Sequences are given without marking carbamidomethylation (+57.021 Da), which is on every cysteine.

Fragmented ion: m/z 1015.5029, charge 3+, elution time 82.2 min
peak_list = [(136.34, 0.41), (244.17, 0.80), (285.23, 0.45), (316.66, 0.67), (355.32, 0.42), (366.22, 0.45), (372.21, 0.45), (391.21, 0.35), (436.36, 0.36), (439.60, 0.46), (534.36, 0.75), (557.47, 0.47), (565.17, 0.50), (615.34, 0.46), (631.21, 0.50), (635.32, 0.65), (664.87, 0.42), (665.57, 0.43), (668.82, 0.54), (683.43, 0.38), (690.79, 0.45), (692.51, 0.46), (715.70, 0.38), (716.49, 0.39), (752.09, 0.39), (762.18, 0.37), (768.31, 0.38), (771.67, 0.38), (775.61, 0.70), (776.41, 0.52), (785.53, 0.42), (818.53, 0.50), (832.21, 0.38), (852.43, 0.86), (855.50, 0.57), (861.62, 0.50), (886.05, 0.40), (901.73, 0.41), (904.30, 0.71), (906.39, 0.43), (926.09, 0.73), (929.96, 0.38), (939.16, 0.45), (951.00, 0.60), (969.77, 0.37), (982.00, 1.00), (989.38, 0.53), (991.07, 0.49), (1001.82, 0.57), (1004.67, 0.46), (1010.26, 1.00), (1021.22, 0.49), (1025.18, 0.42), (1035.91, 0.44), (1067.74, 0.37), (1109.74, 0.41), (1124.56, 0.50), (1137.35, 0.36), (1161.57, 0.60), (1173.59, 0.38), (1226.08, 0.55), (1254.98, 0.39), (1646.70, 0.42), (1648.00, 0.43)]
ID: ALSNYVMVMQHGQVVEEGPAEEIFAAPK
Est. probability: 0.90
Could also be: none
Elemental formula: C135H210N34O42S2
Share of listed intensity explained: 11%
Cleavages seen: 6 of 27
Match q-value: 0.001
From protein: Microcin ABC transporter ATP-binding protein (BK022_12200, A0A1S1P571)
Neutral mass: 3043.487 Da
Order not fixed by the main ion series: A1-Q10, G12-P19, E22-A26, P27-K28
Annotated peaks:
244.17 → y2+
775.61 → y7+
886.05 → y17++
904.30 → y8+
1035.91 → b19++
1137.35 → b10+

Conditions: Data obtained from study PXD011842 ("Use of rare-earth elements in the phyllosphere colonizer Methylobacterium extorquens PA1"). Taxon: Methylorubrum extorquens PA1. Proteolysis was carried out with trypsin. MS instrument: Orbitrap Fusion | fragmentation: HCD. Fragment masses are of low resolution, good to about 0.5 m/z.